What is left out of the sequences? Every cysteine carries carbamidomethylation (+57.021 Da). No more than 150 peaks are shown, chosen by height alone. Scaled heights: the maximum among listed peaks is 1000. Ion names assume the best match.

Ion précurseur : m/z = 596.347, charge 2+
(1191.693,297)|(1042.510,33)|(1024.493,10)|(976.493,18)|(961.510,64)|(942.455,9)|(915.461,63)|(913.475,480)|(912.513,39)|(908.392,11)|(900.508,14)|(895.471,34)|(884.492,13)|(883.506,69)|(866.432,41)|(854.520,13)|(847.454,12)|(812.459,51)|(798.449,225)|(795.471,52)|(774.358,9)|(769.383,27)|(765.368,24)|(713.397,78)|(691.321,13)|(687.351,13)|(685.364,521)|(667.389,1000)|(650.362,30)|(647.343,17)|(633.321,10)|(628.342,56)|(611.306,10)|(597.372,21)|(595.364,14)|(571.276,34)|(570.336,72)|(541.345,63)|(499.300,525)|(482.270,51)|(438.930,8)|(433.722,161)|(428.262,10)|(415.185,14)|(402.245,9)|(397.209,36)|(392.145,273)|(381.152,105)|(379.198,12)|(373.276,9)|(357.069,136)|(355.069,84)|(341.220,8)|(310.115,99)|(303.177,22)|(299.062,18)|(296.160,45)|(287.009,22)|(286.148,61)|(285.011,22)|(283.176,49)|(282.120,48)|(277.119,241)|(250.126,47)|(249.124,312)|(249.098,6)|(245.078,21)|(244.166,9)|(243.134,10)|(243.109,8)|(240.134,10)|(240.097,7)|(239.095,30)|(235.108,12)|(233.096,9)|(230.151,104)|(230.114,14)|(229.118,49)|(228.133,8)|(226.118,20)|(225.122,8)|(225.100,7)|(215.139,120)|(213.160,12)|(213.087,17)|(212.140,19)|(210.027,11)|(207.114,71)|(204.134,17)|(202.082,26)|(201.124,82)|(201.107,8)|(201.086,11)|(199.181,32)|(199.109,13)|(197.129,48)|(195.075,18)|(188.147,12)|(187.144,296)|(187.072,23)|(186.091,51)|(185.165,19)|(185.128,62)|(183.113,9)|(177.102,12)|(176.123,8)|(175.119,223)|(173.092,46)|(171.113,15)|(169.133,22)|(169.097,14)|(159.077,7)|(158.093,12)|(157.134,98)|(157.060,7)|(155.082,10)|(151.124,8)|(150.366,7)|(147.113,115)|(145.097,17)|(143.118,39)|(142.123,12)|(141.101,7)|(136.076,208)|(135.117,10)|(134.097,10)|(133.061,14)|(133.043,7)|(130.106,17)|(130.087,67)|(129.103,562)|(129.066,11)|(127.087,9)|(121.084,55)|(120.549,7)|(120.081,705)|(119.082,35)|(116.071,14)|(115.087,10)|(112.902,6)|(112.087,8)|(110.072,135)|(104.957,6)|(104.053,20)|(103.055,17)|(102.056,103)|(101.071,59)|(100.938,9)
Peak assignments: 175.119 = y1, 402.245 = y3, 570.336 = y5, 667.389 = y6, 225.122 = b2, 296.160 = b3, 397.209 = b4, 158.093 = y1-NH3, 650.362 = y6-NH3, 207.114 = b2-H2O, 379.198 = b4-H2O, 197.129 = a2, 1191.693 = precursor, 101.071 = immonium Q, 112.087 = immonium R-NH3, 176.123 = y1 isotope
Sequences that fit:
1. [Gln->pyro-Glu]-QLATKPPANLR [60%]
2. [Gln->pyro-Glu]-QLATKPAPNLR [35%]

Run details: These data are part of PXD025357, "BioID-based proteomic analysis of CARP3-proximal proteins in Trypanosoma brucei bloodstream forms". The origin of the sample is Trypanosoma brucei. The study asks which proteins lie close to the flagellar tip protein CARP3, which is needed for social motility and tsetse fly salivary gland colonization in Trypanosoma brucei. Recorded for this sample: material: cells; time: bloodstream form. Protease for the digest: trypsin. Mass spectrometer used: Q Exactive. Multiply charged fragments may be listed at their singly charged m/z, since the data were charge-deconvoluted.